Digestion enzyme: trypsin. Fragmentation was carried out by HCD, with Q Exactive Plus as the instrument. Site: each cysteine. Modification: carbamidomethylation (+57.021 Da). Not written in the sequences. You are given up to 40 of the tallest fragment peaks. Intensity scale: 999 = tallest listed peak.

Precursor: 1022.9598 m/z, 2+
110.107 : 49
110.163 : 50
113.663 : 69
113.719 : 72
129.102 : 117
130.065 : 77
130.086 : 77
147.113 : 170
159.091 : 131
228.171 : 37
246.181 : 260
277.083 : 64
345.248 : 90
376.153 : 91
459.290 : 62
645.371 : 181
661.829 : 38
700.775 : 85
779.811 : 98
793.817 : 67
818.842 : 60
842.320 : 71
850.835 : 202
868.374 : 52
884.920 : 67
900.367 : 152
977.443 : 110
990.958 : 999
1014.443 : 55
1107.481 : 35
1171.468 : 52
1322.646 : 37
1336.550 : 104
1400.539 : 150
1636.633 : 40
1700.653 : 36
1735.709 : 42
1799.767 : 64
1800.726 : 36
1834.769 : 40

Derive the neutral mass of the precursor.
Neutral mass = 2 × (m/z − 1.00728) = 2043.905 Da.

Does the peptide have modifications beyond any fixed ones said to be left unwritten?
Yes, the following: oxidation on M1.

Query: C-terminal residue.
It is lysine (K).

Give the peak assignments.
147.113,y1
246.181,y2
345.248,y3
459.290,y4
645.371,y5
1322.646,y10
661.829,y10²⁺
884.920,y14²⁺
277.083,b2
376.153,b3
1171.468,b9
1400.539,b11
700.775,b11²⁺
793.817,b12²⁺
1700.653,b13
850.835,b13²⁺
900.367,b14²⁺
129.102,y1-H2O
130.086,y1-NH3
228.171,y2-H2O
1107.481,b9-CH4SO
1336.550,b11-CH4SO
842.320,b13-NH3²⁺
990.958,p-CH4SO²⁺
1014.443,p-NH3²⁺
159.091,immonium W

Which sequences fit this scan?
M[Oxidation]EVTMDRYENDWNVVK, probability 0.99

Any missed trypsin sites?
1, after R7.